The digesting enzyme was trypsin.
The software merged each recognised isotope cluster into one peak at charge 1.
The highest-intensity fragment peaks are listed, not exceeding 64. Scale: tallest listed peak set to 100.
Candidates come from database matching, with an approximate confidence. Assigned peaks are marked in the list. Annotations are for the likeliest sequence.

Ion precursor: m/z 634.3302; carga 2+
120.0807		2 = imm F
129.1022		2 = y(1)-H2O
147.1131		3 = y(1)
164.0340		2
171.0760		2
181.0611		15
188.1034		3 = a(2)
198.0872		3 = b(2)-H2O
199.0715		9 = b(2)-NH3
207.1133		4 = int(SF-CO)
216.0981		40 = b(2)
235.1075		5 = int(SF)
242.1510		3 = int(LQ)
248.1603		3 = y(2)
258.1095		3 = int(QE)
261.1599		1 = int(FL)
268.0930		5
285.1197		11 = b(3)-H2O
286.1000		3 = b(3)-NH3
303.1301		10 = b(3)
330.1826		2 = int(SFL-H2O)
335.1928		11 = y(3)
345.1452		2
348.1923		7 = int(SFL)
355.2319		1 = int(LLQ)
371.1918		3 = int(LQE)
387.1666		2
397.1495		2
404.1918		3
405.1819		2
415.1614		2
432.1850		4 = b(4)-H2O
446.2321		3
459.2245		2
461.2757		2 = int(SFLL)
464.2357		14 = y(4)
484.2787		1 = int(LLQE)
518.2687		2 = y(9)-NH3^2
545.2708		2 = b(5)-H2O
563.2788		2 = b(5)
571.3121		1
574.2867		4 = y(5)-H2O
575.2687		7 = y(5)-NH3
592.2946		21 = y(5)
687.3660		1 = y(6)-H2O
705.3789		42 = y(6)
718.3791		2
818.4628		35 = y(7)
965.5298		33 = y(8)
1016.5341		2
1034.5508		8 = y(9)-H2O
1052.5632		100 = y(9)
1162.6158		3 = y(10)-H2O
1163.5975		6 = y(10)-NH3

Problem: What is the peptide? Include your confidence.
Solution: SQSFLLQESTK (prob. 0.99)

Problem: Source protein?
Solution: A-kinase anchor protein 1, mitochondrial (LOC113506974, A0A7E5WYR7, Trichoplusia ni), residues 183 to 193.

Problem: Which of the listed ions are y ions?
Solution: y1, y2, y3, y4, y5, y6, y7, y8 and y9.

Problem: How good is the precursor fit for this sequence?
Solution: The error is +0.2 ppm, given a calculated m/z of 634.3301.